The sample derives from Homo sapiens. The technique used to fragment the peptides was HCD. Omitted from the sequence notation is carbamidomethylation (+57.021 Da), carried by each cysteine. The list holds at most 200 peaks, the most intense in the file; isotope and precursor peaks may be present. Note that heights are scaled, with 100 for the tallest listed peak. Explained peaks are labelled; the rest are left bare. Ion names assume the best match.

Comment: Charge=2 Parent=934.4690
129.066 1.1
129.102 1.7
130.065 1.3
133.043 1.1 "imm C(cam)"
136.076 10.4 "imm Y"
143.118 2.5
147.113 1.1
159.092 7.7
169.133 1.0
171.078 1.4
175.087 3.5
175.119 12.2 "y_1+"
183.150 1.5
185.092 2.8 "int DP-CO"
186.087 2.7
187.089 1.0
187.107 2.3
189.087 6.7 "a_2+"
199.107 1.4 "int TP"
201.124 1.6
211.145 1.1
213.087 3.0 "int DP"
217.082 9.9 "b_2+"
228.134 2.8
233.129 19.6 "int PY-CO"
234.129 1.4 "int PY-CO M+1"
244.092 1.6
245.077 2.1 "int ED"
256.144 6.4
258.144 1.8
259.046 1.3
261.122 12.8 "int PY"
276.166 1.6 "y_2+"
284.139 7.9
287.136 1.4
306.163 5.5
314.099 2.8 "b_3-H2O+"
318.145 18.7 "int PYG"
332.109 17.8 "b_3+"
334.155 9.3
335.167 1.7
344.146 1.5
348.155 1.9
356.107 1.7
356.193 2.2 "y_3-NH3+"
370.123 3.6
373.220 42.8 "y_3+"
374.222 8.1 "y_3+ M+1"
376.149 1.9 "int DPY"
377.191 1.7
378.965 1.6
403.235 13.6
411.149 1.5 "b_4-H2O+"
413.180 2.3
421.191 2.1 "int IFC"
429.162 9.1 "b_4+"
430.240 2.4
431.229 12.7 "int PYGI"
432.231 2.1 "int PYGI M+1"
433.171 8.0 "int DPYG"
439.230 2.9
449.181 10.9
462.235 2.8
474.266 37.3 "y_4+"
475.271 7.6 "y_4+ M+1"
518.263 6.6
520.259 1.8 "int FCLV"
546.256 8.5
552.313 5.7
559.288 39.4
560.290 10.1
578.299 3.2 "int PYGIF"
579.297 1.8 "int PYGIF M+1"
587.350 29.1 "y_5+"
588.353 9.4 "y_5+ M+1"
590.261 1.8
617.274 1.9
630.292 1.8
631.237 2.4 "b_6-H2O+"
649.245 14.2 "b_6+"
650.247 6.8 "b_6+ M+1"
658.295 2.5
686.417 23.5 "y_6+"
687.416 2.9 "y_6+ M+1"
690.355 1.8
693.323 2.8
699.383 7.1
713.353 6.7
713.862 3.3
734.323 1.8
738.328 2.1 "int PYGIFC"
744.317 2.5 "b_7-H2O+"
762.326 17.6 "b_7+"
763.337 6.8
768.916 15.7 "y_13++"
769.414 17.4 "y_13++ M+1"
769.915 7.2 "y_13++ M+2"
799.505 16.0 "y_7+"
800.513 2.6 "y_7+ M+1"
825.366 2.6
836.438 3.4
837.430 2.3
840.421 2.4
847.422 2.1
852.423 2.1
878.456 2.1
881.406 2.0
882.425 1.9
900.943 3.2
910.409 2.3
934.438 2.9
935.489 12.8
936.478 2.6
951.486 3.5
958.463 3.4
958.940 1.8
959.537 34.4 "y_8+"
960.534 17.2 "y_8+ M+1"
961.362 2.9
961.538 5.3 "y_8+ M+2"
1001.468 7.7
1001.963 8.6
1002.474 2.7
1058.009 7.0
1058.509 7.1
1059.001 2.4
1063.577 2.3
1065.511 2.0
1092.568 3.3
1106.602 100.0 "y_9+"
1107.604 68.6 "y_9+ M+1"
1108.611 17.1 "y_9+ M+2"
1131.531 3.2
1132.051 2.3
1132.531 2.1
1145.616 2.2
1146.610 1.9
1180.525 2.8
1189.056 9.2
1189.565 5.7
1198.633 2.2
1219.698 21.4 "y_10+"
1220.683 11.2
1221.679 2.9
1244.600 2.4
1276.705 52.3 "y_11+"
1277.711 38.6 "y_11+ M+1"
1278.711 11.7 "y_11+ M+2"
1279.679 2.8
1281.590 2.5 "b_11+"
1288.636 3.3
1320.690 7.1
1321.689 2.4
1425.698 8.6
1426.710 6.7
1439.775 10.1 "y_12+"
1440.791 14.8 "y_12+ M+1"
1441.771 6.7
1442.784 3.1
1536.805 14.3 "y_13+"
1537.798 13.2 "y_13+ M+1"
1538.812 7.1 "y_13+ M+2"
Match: SEDPYGIFCLVLTPTR 99%
Mods: only the fixed ones
Chemical formula: C84H130N20O26S
Monoisotopic mass: 1866.9186 Da
Share of listed intensity explained: 68%
From protein: Probable ATP-dependent RNA helicase DDX49 (DDX49, Q9Y6V7)
Protein positions: 65-80
Taxon: Homo sapiens
Neutral mass: 1866.923 Da
Order not fixed by the main ion series: S1-E2